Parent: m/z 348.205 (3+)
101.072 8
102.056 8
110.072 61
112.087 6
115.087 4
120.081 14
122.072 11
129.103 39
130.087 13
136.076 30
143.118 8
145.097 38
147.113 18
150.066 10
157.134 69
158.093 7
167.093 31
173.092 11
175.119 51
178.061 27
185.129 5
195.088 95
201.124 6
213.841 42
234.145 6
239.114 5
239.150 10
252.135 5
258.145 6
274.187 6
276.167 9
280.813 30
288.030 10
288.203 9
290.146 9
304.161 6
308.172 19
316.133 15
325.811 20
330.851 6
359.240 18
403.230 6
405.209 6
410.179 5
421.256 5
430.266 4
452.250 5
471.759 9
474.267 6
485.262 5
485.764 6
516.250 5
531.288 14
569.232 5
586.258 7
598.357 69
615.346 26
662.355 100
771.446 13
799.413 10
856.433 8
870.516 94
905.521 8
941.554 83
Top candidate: TAVRPITER
Certainty: 0.99
Next best: nothing close
Modifications: none; Cleavages seen: 7 of 8; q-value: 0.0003; Order not shown by the fragments: P5-I6
Labelled peaks:
870.516 → y7
941.554 → y8
175.119 → y1
145.097 → a2
615.346 → y5
771.446 → y6
173.092 → b2
102.056 → immonium E
158.093 → y1-NH3
405.209 → y3
304.161 → y2
112.087 → immonium R-NH3

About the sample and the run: The sample was prepared from Homo sapiens. The sample: strain: HEK293; material: cell lysate pull-down (bound fraction); extract: nanotrap immunoprecipitation. Digested with trypsin. Spectra from Q Exactive HF. Where isotope peaks gave a fragment's charge, it was converted to its singly charged m/z.